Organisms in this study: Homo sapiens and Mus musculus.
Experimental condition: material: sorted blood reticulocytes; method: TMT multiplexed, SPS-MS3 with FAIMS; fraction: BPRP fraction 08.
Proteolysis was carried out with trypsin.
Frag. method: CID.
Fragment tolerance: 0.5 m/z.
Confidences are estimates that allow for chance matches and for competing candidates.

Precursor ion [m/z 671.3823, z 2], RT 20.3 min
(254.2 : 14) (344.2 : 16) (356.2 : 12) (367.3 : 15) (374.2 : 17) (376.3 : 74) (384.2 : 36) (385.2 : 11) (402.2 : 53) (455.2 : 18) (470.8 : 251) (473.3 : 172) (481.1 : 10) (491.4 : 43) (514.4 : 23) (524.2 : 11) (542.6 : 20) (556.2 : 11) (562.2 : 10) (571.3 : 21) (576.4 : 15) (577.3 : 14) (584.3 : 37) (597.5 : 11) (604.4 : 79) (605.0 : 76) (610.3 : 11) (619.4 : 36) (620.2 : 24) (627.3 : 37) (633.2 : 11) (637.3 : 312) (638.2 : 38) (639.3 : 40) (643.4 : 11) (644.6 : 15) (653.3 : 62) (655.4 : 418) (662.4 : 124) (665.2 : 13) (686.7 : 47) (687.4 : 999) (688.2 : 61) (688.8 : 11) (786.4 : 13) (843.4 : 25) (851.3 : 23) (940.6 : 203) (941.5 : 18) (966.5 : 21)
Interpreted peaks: y1+ = 376.3, b5-H2O+ = 384.2, b5-H2O+ isotope = 385.2, b5+ = 402.2, y7++ = 470.8, y2-H2O+ = 473.3, y2+ = 491.4, y8++ = 514.4, y10++ = 571.3, a8+ = 627.3, b8-H2O+ = 637.3, b8-H2O+ isotope = 638.2, b8+ = 655.4, p-H2O++ = 662.4, y4+ = 687.4, y4+ isotope = 688.2, b10+ = 851.3, y7+ = 940.6, y7+ isotope = 941.5, b11+ = 966.5
Candidate: LSGGSPGVPVDK(+229.16) [secure, 99%]
Chemical formula: C56[13C]4H101N14[15N]O19
Monoisotopic mass: 1340.7503 Da
Explained intensity: 81%
Source protein: Monofunctional C1-tetrahydrofolate synthase, mitochondrial (Mthfd1l, Q3V3R1)
Protein positions: 299-310
Protein's organism: Mus musculus